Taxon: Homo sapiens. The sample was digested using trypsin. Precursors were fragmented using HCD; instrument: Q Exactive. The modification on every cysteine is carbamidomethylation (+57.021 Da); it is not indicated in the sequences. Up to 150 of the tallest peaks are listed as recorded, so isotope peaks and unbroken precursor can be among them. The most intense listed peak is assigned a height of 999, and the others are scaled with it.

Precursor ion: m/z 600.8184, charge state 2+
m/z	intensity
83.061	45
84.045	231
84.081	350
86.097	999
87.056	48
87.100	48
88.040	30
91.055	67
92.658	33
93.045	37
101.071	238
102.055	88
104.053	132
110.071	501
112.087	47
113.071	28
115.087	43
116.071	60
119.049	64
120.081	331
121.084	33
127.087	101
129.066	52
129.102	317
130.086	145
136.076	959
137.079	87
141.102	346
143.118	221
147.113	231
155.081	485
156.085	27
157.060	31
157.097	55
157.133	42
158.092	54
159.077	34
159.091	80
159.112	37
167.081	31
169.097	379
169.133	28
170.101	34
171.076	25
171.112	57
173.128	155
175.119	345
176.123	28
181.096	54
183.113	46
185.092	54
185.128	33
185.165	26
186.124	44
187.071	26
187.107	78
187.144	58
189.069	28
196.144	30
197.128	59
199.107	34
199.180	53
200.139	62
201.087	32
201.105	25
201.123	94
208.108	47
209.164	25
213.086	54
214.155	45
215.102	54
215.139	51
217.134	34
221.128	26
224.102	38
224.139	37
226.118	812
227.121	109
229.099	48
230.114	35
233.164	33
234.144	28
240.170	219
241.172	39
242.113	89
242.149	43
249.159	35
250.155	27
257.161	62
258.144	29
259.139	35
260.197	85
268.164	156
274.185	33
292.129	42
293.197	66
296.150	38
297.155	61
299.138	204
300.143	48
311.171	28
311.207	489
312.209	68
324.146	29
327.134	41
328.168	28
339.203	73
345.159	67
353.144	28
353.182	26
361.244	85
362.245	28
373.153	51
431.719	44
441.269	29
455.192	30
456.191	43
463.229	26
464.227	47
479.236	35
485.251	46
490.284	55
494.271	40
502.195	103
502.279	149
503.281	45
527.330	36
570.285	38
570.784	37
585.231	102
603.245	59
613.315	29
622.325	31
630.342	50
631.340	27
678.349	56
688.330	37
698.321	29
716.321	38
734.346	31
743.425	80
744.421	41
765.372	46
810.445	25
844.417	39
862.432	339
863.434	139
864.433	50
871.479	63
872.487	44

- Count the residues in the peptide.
  It contains 12 residues.

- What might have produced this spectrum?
  APGIPSGMETLK, probability 99%

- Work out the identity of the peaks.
    84.045 imm. E-H2O
  84.081 imm. K-NH3
  86.097 imm. L/I
  87.100 imm. L/I 13C
  102.055 imm. E
  104.053 imm. M
  129.102 y1-H2O
  130.086 y1-NH3
  141.102 a2
  147.113 y1
  169.097 b2
  170.101 b2 13C
  208.108 b3-H2O
  224.102 internal PSG-H2O
  226.118 b3
  227.121 b3 13C
  242.113 internal PSG
  260.197 y2
  268.164 internal PGI
  311.207 a4
  312.209 a4 13C
  339.203 b4
  361.244 y3
  362.245 y3 13C
  373.153 internal PSGM
  431.719 y8(2+)
  490.284 y4
  502.195 internal PSGME
  603.245 internal PSGMET
  678.349 y6
  844.417 y8-H2O
  862.432 y8
  863.434 y8 13C
  864.433 y8 13C2

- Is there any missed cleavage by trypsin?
  No missed sites.

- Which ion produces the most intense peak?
  The ion observed at m/z 86.097 is imm. L/I. It represents the immonium ion of leucine or isoleucine.

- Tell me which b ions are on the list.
  b2, b3 and b4.

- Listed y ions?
  y1, y2, y3, y4, y6 and y8.